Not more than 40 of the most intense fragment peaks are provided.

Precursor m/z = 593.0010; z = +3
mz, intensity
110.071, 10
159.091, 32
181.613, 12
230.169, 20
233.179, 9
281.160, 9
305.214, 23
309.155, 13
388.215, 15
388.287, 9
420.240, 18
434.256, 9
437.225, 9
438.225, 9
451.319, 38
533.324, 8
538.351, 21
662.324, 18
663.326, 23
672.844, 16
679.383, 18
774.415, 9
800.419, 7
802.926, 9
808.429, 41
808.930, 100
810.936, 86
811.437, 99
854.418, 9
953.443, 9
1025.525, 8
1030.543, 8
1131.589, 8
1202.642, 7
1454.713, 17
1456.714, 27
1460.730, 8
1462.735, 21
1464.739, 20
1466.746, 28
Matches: not identified

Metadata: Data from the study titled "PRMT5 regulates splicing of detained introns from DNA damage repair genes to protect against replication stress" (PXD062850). Derived from Homo sapiens. Enzyme: trypsin. MS/MS on Orbitrap Eclipse, fragmentation by HCD.